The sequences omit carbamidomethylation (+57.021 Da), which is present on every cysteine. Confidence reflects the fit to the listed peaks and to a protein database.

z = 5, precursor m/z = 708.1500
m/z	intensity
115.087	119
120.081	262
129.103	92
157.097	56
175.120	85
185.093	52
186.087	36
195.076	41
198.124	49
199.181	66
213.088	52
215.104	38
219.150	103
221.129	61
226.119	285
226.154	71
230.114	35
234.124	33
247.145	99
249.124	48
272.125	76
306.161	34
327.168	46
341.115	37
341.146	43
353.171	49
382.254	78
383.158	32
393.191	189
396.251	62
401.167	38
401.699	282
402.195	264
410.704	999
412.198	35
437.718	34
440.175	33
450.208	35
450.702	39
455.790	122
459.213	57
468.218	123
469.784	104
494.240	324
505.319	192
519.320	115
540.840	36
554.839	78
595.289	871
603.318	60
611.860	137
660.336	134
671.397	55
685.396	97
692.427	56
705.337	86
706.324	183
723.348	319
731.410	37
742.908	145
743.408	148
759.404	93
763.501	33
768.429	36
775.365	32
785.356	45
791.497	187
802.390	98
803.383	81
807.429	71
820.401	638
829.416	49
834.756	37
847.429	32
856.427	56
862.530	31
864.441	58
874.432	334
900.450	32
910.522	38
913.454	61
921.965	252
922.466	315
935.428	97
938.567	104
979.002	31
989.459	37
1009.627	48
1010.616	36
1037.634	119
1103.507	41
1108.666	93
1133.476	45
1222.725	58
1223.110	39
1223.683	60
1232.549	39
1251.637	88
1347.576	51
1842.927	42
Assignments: y1 = 175.120; y2 = 306.161; y3 = 393.191; y4 = 494.240; y5 = 595.289; y6 = 723.348; y7 = 820.401; y7²⁺ = 410.704; y8 = 935.428; y8²⁺ = 468.218; b5 = 692.427; b6 = 791.497; b6²⁺ = 396.251; b7 = 938.567; b7²⁺ = 469.784; b8 = 1037.634; b8²⁺ = 519.320; b9 = 1108.666; b9²⁺ = 554.839; b10²⁺ = 611.860; b11²⁺ = 685.396; b12²⁺ = 742.908; b13²⁺ = 807.429; b15 = 1842.927; b15²⁺ = 921.965; b20²⁺ = 1223.110; b21²⁺ = 1251.637; b21³⁺ = 834.756; y6-H2O = 705.337; y6-NH3 = 706.324; y6-H2O²⁺ = 353.171; y7-H2O = 802.390; y7-H2O²⁺ = 401.699; y7-NH3²⁺ = 402.195; y8-H2O²⁺ = 459.213; b15-NH3²⁺ = 913.454; a6 = 763.501; internal-GV-CO = 129.103; internal-GV = 157.097; internal-DP-CO = 185.093; internal-AN = 186.087; internal-PQ-CO = 198.124; internal-DP = 213.088; internal-VD = 215.104; internal-VF-CO = 219.150; internal-TF-CO = 221.129; internal-PQ = 226.119; internal-PK = 226.154; internal-QT = 230.114; internal-VF = 247.145; internal-TF = 249.124; internal-GVD = 272.125; internal-PQT = 327.168; internal-DPQ = 341.146; internal-EGVD = 401.167; internal-PKTFE = 603.318; internal-PKTFEG = 660.336; immonium F = 120.081; b12²⁺ M+1 = 743.408; b15²⁺ M+1 = 922.466
Matches:
1) FRKFLVFVANFDENDPKTFEGVDPQTTSMR selected as M+1, 90%
Mods: none
Chemical formula: C160H239N41O48S
Explained intensity: 79%
Protein match: Rab GDP dissociation inhibitor alpha (GDI1, P31150)
Residues: 140-169
Measured neutral mass: 3535.714 Da (M+1 peak)

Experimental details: Sample origin: Homo sapiens. The sample was digested using trypsin. The method of fragmentation was HCD.